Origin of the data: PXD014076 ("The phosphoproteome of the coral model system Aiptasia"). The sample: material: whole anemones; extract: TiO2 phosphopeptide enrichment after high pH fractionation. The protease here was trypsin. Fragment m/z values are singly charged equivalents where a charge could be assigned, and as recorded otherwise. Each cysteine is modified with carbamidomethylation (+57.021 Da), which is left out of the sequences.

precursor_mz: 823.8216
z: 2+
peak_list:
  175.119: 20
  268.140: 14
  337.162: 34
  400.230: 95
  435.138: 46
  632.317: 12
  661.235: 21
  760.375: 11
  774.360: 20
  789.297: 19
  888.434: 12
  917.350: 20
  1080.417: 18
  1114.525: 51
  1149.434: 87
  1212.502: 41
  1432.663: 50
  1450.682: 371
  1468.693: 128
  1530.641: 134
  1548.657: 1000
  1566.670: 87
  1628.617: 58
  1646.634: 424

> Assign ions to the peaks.
175.119 -> y1 +R | 400.230 -> y3 +PQ | 1212.502 -> y9 | 268.140 -> b2 +[-17.0265]-QR | 435.138 -> b3 +S[+79.9663] | 661.235 -> b5 +PE | 789.297 -> b6 +Q | 917.350 -> b7 +Q | 1080.417 -> b8 +Y | 632.317 -> y5-H3PO4 | 760.375 -> y6-H3PO4 | 888.434 -> y7-H3PO4 | 1114.525 -> y9-H3PO4 | 337.162 -> b3-H3PO4 | 1149.434 -> b9-H3PO4 | 1646.634 -> precursor

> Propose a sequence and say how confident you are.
{"[-17.0265]-QRS[+79.9663]PEQQYS[+79.9663]PQR": "99%"}

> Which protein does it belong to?
CWF21 domain-containing protein (A0A913WSW5), residues 1051 to 1062.